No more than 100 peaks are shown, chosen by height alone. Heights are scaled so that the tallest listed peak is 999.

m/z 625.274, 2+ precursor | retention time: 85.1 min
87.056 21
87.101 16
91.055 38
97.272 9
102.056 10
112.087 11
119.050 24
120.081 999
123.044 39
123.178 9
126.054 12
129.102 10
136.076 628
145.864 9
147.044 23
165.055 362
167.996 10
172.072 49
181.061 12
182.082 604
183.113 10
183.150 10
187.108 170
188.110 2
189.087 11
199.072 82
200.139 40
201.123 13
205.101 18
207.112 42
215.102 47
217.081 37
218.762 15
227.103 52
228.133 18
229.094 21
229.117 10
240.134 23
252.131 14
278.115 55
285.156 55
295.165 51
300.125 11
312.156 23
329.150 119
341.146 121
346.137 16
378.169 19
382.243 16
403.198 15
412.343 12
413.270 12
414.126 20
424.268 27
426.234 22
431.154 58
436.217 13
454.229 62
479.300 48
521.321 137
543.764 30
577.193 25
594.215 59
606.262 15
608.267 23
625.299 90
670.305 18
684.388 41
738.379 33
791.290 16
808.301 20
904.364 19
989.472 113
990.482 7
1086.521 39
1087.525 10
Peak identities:
y1 +Y 182.082
y2 +F 329.150
b2 +DV 215.102
b3 +Y 378.169
b5 +NN 606.262
b7 +SD 808.301
b7-NH3 791.290
b8-NH3 904.364
a2 187.108
int DL-CO 201.123
int NN 229.094
int DL 229.117
int YN 278.115
int NNSD 431.154
imm. N 87.056
imm. F 120.081
imm. Y 136.076
a2 M+1 188.110
Top hit: DVYNNSDLFY [98%]
PTMs: none; Calculated mass: 1248.5299 Da; Explained intensity: 57%; Bond coverage: 6 of 9; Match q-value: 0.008; Source protein: BBSome complex member BBS2 (BBS2, Q9BXC9); Organism: Homo sapiens; Order not shown by the fragments: D1-V2, S6-D7

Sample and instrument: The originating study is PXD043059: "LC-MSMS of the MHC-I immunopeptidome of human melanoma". Sample origin: Homo sapiens. Experimental condition: extract: MHC class I immunoprecipitated peptides. The peptides were analyzed without enzymatic digestion. MS used: orbitrap.